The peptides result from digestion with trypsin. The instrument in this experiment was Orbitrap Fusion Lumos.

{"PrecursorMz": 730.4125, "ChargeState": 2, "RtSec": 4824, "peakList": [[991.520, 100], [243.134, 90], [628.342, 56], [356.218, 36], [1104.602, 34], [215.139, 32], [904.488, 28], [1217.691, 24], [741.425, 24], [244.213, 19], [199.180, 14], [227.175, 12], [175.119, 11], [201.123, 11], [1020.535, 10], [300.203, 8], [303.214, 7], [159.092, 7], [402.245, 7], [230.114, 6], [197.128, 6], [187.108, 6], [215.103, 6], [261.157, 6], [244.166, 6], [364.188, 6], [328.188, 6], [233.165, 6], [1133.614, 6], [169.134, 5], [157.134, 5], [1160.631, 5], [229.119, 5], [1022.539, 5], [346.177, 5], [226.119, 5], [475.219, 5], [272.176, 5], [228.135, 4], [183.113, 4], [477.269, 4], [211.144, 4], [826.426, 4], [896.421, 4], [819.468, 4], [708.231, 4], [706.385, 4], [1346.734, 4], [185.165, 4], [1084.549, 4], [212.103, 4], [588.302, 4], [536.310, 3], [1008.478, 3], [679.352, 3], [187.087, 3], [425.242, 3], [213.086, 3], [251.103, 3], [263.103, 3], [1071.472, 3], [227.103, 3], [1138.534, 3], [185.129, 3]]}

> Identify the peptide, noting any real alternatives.
IELISYLPELNR
Est. probability: 0.99

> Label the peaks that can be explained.
175.119 [y1] | 183.113 [int(IS-H2O)] | 199.180 [int(LI-CO)] | 201.123 [int(IS)] | 211.144 [int(LP)] | 215.139 [a2] | 227.103 [int(PE)] | 227.175 [int(LI)] | 228.135 [int(LN)] | 243.134 [b2] | 251.103 [int(SY)] | 346.177 [int(ISY-H2O)] | 356.218 [b3] | 364.188 [int(ISY)] | 402.245 [y3] | 477.269 [int(LISY)] | 628.342 [y5] | 741.425 [y6] | 904.488 [y7] | 991.520 [y8] | 1104.602 [y9] | 1217.691 [y10] | 1346.734 [y11]

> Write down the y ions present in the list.
y1, y3, y5, y6, y7, y8, y9, y10 and y11.

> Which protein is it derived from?
Leucine-rich repeat containing protein (EHI_073680, C4LXM8), residues 281 to 292.

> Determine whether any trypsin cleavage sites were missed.
Missed cleavages: none.